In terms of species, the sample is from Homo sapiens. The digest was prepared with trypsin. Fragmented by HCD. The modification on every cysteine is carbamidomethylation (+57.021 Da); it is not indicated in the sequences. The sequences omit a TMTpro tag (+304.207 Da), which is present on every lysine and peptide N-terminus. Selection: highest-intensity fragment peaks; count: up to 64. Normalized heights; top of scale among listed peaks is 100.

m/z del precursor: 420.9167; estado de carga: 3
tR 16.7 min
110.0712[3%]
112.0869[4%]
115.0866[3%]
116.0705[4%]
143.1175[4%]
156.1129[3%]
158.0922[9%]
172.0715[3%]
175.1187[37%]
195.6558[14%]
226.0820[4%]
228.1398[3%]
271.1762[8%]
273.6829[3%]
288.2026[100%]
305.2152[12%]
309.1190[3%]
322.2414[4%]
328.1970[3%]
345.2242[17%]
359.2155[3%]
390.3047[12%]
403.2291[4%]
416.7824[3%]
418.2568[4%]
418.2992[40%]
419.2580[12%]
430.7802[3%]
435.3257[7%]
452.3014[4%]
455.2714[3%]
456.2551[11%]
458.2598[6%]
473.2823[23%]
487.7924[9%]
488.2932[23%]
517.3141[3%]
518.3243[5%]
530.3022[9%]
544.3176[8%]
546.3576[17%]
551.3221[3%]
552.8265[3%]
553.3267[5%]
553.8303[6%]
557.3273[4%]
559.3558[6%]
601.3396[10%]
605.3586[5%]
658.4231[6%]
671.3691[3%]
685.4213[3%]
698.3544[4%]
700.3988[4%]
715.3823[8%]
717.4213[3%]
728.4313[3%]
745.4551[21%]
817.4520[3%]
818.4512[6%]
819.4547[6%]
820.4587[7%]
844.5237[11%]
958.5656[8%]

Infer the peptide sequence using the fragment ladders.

For precursor m/z 420.9167 and charge 3+: neutral mass 1259.728 Da.

y ions in order from the C-terminus, measured from water plus a proton (19.018):
y1 175.1187: +156.1009 = R
y2 288.2026: +113.0839 = L/I
y3 345.2242: +57.0216 = G
y4 473.2823: +128.0581 = Q
y5 544.3176: +71.0353 = A
y6 601.3396: +57.0220 = G
y7 715.3823: +114.0427 = N
Going from the last y ion to the whole peptide (MH+): 545.35 = a mass that would fit L/I + Q, after taking off the terminal +304.21

In the b series, reading runs from the N-terminus and begins at a proton (1.007):
b1 418.2992: +417.2919 = L/I with the terminal +304.21
b2 546.3576: +128.0584 = Q
b4 717.4213: +171.0637 = a mass that would fit G + N

Peptide: IQNGAQGIR | calculated mass: 1259.727 Da. These steps cannot tell L from I.

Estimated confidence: 99%
Peak labels:
112.09	immonium R-NH3
158.09	y1-NH3
172.07	internal-NG
175.12	y1
271.18	y2-NH3
288.20	y2
305.22	cleaved tag
328.20	y3-NH3
345.22	y3
390.30	a1
418.30	b1
455.27	y4-H2O
456.26	y4-NH3
473.28	y4
544.32	y5
546.36	b2
601.34	y6
698.35	y7-NH3
700.40	b4-NH3
715.38	y7
717.42	b4